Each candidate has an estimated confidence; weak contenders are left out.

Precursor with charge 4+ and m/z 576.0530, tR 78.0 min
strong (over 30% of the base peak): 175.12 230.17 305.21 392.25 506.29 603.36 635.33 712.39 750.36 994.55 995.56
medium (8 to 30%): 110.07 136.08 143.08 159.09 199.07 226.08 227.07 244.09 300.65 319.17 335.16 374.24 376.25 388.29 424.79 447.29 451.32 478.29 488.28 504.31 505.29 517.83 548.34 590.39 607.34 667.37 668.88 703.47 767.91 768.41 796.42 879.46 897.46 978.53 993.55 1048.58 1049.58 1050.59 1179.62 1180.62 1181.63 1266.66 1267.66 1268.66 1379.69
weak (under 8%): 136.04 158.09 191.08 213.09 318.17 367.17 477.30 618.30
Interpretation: (+304.21)-SNEDQSMGNWQIK(+304.21)R, very strong
Modifications: a TMTpro tag on the N-terminus and a TMTpro tag on K13 | Molecular formula: C85[13C]14H159N25[15N]4O31S | Matched intensity: 44% | Backbone bonds with an ion: 10 of 13 | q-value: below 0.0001 | Protein: Prelamin-A/C (LMNA, P02545) | Protein positions: 458-471 | Neutral mass: 2300.183 Da | Residues whose order the peaks leave open: G8-N9, Q11-K13
Identified fragments: 158.09 y1-NH3; 159.09 Imm-W; 175.12 y1; 226.08 int NE-H2O; 244.09 int NE; 305.21 cleaved tag; 392.25 b1; 424.79 y4++; 478.29 a2; 488.28 b2-H2O; 506.29 b2; 517.83 y5++; 603.36 y7++; 607.34 a3; 618.30 b3-NH3; 635.33 b3; 668.88 y8++; 712.39 y9++; 750.36 b4; 767.91 y10-NH3++; 768.41 y10-NH3++ isotope

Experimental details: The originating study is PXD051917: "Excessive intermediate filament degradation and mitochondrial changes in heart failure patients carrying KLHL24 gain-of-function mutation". Taxon: Homo sapiens. Proteins were digested with trypsin. MS/MS on Orbitrap Exploris 480, fragmentation by HCD.